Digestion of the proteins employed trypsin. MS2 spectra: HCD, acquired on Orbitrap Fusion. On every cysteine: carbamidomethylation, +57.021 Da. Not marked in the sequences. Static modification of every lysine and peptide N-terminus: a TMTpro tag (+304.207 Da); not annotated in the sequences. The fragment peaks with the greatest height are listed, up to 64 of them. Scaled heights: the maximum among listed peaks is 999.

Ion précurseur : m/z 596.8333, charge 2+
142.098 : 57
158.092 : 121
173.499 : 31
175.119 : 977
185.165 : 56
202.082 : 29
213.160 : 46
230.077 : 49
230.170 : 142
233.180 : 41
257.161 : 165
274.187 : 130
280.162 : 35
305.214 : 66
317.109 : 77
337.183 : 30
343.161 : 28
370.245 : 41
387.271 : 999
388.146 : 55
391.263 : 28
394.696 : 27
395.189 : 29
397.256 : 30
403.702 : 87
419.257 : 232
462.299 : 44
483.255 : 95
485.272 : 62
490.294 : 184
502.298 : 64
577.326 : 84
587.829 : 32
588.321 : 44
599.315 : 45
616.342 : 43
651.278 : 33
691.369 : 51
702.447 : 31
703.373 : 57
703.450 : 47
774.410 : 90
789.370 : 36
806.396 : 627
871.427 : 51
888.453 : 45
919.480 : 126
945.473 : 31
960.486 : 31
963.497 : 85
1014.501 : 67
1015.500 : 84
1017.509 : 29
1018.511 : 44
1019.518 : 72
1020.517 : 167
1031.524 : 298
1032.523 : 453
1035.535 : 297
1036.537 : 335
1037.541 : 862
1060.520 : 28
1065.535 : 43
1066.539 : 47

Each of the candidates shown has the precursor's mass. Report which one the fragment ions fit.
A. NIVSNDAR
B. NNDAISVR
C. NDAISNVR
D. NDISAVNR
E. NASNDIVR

NASNDIVR, candidate E. Compare the matched b and y ions: 3 for A, 5 for B, 5 for C, 3 for D and 13 for E.

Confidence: almost certain
Fragment annotation:
ion	m/z
y1	175.119
y2	274.187
y3	387.271
y4	502.298
y5	616.342
y6	703.373
y7	774.410
b1	419.257
b2	490.294
b3	577.326
b4	691.369
b5	806.396
b6	919.480
y1-NH3	158.092
y2-NH3	257.161
y3-NH3	370.245
y4-NH3	485.272
y5-NH3	599.315
b5-NH3	789.370
a1	391.263
a2	462.299
precursor-H2O^2	587.829
precursor-NH3^2	588.321
int. IV-CO	185.165
int. SN	202.082
int. IV	213.160
int. ND	230.077
int. SND	317.109
int. NDI	343.161
int. ASND	388.146
whole tag	305.214